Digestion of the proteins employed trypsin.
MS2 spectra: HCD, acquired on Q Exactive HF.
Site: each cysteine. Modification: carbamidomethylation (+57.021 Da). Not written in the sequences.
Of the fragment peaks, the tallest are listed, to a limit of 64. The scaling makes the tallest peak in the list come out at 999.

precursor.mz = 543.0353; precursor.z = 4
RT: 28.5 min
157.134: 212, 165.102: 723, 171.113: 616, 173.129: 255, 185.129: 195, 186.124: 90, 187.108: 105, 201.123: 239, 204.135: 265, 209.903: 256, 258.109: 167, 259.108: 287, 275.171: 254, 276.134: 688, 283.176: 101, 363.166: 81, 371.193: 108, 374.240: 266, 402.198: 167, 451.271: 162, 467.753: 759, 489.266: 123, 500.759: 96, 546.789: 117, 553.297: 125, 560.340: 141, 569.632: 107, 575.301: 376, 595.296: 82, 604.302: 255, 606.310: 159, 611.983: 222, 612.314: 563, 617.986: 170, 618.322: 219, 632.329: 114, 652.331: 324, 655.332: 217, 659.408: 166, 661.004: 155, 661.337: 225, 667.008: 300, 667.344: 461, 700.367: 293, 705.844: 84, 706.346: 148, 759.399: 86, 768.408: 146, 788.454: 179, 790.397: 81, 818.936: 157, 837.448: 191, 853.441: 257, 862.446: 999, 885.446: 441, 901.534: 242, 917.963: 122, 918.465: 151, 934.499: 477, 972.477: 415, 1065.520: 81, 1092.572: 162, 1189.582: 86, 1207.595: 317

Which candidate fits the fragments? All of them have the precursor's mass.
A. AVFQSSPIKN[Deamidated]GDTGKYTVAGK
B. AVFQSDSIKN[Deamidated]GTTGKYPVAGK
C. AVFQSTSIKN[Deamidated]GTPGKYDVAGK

C, that is, AVFQSTSIKN[Deamidated]GTPGKYDVAGK.

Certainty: 0.99
Annotated peaks: 171.113 (b2); 173.129 (SI-CO internal); 186.124 (y2-H2O); 187.108 (y2-NH3); 201.123 (SI internal); 204.135 (y2); 275.171 (y3); 276.134 (FQ internal); 283.176 (PGK internal); 363.166 (FQS internal); 374.240 (y4); 402.198 (KN[Deamidated]GT internal); 467.753 (y9++); 489.266 (y5); 546.789 (y11++); 575.301 (y17+++); 595.296 (y12-H2O++); 604.302 (y12++); 617.986 (y18+++); 618.322 (b12++); 632.329 (b18+++); 652.331 (y6); 667.008 (y19+++); 667.344 (y19+++ iso1); 759.399 (b15++); 768.408 (y15++); 818.936 (y16++); 837.448 (y8); 853.441 (y17-H2O++); 862.446 (y17++); 917.963 (y18-NH3++); 918.465 (y18-NH3++ iso1); 934.499 (y9); 1092.572 (y11); 1189.582 (y12-H2O); 1207.595 (y12)